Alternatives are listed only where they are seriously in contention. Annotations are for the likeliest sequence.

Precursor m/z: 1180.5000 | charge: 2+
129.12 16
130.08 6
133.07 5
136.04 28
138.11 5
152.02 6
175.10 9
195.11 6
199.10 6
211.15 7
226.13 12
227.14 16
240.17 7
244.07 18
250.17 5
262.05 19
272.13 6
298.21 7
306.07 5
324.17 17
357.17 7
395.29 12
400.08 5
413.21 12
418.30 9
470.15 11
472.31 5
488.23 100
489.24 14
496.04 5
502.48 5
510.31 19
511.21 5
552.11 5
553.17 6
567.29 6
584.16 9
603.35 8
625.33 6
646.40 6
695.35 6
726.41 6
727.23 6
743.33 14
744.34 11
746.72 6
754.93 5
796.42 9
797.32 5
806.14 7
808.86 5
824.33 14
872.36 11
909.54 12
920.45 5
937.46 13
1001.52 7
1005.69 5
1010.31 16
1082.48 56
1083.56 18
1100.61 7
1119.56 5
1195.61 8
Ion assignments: y1 +R at 175.10, y2 +S at 262.05, y4 +PE at 488.23, y5 +D at 603.35, b2 +DQ at 244.07, b5 +PPE at 567.29, y4-H2O at 470.15, y7-H3PO4 at 743.33, y7-NH3 at 824.33, y8-H3PO4 at 872.36, y10-H3PO4 at 1082.48, y11-H3PO4 at 1195.61, b2-H2O at 226.13, b2-NH3 at 227.14, b3-NH3 at 324.17, b9-H2O at 920.45, y18²⁺ or y19-H3PO4²⁺ at 1010.31, y4 iso1 at 489.24
Interpretation: DQPPEADGQELPLEAS[Phospho]DPESR
Confidence in the match: confident, 99%
Other possibilities: none found
Modified residues: phosphorylation on S16 | Error: +0.1 ppm | Share of listed intensity explained: 50% | Protein: Calcium/calmodulin-dependent protein kinase kinase 2 (Camkk2, Q8C078) | Residues: 70-90 | Protein's organism: Mus musculus

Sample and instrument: The material is from Mus musculus. Instrument used: Orbitrap Fusion Lumos. Low-resolution MS/MS; allow 0.5 m/z on fragment masses.